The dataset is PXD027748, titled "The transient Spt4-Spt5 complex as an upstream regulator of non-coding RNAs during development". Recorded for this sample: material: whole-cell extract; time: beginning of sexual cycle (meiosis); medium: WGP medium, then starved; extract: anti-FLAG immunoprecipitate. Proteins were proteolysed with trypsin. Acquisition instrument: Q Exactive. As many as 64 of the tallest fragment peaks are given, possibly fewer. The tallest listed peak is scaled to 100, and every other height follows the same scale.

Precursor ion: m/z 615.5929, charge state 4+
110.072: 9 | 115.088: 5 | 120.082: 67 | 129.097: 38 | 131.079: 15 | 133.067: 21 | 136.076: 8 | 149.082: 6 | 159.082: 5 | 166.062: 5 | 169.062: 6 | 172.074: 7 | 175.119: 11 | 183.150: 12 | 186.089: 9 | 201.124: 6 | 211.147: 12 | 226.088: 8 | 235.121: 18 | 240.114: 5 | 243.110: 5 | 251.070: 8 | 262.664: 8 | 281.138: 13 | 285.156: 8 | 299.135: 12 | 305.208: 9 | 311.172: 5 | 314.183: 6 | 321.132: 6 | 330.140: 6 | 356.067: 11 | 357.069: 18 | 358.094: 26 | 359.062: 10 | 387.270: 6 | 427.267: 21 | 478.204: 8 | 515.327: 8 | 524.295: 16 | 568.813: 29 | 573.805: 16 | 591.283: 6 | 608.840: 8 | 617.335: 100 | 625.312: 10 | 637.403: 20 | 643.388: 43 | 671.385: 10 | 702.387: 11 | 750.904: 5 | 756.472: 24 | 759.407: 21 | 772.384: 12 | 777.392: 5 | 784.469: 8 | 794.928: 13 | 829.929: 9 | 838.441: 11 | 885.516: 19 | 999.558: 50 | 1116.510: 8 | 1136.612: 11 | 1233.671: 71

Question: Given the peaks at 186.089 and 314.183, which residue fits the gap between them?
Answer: The gap amounts to 128.094; the matching residue is lysine (K) at residue mass 128.095.

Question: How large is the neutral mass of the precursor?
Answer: 2458.342 Da, from (m/z − 1.00728) × 4.

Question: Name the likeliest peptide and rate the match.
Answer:
- GQKIPLFSANGLPHNEIGAQIVR - confident

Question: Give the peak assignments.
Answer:
110.072 imm. H
120.082 imm. F
149.082 b3-NH3++
169.062 b2-NH3
175.119 y1
186.089 b2
235.121 internal-PH
243.110 internal-ANG
262.664 b5++
285.156 internal-NGL
314.183 b3
330.140 internal-SANG
387.270 y3
427.267 b4
478.204 internal-PHNE
515.327 y4
568.813 y10++
617.335 y11++
637.403 b6
643.388 y6
702.387 y13++
750.904 y14-NH3++
756.472 y7
759.407 y14++
784.469 b7
794.928 y15++
829.929 y16-NH3++
838.441 y16++
885.516 y8
999.558 y9
1136.612 y10
1233.671 y11

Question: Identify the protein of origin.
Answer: Vacuolar proton pump subunit B (GSPATT00010991001, A0CVK6), residues 197 to 219; the same sequence is also encoded elsewhere (other genes: 3).

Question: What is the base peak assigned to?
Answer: That's y11++ at m/z 617.335, in other words the last 11 residues (PHNEIGAQIVR), charge 2+.